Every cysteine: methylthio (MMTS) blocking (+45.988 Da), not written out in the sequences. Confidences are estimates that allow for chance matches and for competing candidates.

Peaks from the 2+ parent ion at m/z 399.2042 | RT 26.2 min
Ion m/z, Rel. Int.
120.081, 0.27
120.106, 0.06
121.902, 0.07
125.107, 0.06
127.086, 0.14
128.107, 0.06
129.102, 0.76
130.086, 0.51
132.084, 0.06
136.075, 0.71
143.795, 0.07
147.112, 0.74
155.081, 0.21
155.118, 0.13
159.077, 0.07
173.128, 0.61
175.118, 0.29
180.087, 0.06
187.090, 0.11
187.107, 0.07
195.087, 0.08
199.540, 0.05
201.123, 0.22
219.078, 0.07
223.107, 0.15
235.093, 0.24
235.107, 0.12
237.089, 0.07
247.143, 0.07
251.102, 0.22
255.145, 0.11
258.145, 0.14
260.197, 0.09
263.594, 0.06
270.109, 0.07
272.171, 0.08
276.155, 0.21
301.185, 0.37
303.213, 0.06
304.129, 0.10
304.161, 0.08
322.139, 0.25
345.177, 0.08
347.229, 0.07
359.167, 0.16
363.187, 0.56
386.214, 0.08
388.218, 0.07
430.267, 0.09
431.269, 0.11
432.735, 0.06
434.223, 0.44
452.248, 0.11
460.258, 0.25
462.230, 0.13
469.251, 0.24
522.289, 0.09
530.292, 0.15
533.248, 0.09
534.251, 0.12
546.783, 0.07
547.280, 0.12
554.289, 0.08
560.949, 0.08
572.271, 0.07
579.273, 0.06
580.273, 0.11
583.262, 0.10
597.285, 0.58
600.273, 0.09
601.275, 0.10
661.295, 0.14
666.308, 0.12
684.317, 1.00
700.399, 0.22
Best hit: LSYASEK
ID confidence: almost certain, 99%
PTMs: none; Elemental formula: C35H56N8O13; Monoisotopic mass: 796.3967 Da; Mass error: -3.6 ppm; Share of listed intensity explained: 55%; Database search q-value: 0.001; Source protein: Protein translocase subunit SecA (Mp_5g09750, A0AAF6BGP6); Location: 687-693; Organism: Marchantia polymorpha; Observed mass: 796.394 Da; Residues whose order the peaks leave open: none
Peak assignments: y1-H2O 129.102, y1-NH3 130.086, immonium Y 136.075, y1 147.112, internal AS 159.077, a2 173.128, b2 201.123, internal SY-CO 223.107, internal YA 235.107, internal SY 251.102, y2-H2O 258.145, y2 276.155, internal SYA-H2O 304.129, internal SYA 322.139, y3-H2O 345.177, y3 363.187, y4 434.223, y5-H2O 579.273, y5 597.285, y6-H2O 666.308, y6 684.317

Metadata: Species: Marchantia polymorpha. Enzymatic digestion was performed using trypsin. Note that the data were acquired on Orbitrap Exploris 480 with HCD fragmentation.